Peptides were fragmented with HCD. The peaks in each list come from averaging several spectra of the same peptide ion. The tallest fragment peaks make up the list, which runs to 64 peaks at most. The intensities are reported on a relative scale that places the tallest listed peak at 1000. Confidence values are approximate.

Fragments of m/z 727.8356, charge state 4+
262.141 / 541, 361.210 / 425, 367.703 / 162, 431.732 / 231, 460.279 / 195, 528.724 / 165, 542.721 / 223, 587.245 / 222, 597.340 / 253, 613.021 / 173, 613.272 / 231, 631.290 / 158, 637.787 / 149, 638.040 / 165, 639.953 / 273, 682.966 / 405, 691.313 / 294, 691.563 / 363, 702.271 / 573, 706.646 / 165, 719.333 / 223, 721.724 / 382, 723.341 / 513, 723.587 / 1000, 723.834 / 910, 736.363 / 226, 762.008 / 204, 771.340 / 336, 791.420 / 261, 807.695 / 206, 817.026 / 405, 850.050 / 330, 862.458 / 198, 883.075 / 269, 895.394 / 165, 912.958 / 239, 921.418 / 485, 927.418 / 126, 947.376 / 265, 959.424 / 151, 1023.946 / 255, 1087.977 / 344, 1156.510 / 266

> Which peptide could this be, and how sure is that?
RGEEDDTSGHYLRDSAQEAGHHVVDK 99%

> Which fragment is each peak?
{"723.587": "p-NH3⁴⁺", "723.834": "p-NH3⁴⁺ M+1", "702.271": "b6", "262.141": "y2", "723.341": "p-H2O⁴⁺", "921.418": "b25³⁺", "361.210": "y3", "682.966": "b18³⁺", "817.026": "b22³⁺", "1087.977": "b20²⁺", "771.340": "b21³⁺", "850.050": "b23³⁺", "639.953": "b17³⁺", "883.075": "b24³⁺", "1156.510": "b21²⁺", "947.376": "b9", "791.420": "y7", "1023.946": "b18²⁺", "597.340": "y5", "912.958": "y16²⁺", "431.732": "y8²⁺", "736.363": "y20³⁺", "542.721": "b10²⁺", "587.245": "b5", "862.458": "y8", "460.279": "y4", "706.646": "b19³⁺", "895.394": "b16²⁺", "367.703": "y6²⁺", "959.424": "b17²⁺"}